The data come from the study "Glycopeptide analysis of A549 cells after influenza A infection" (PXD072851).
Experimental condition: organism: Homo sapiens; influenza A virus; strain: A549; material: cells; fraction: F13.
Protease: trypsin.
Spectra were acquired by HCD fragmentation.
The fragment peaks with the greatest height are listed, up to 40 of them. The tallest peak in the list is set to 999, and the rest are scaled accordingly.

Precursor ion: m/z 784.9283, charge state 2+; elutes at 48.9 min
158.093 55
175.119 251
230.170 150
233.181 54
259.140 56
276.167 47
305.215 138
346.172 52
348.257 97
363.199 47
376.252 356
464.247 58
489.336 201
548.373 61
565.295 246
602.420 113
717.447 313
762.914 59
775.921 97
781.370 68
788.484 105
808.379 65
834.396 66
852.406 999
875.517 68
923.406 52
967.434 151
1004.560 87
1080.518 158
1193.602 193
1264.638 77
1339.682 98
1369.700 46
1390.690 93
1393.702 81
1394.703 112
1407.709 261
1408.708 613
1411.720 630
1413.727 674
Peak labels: 175.119 is y1 +R | 276.167 is y2 +T | 363.199 is y3 +S | 464.247 is y4 +T | 565.295 is y5 +T | 781.370 is y7 +SE | 852.406 is y8 +A | 967.434 is y9 +D | 1080.518 is y10 +L | 1193.602 is y11 +L | 376.252 is b1 +(tmtpro)-A | 489.336 is b2 +L | 602.420 is b3 +L | 717.447 is b4 +D | 788.484 is b5 +A | 875.517 is b6 +S | 1004.560 is b7 +E | 158.093 is y1-NH3 | 259.140 is y2-NH3 | 346.172 is y3-NH3 | 834.396 is y8-H2O | 348.257 is a1 | 775.921 is prec-H2O²⁺ | 305.215 is cleaved tag
Candidate sequences:
1) (tmtpro)-ALLDASETTSTR (99%)
PTMs: a TMTpro tag on the N-terminus | Error: +2.7 ppm | Explained intensity: 56% | Cleavages seen: 11 of 11 | From protein: E3 ubiquitin/ISG15 ligase TRIM25 (TRIM25, Q14258) | Species: Homo sapiens | Stretches of unproven order: none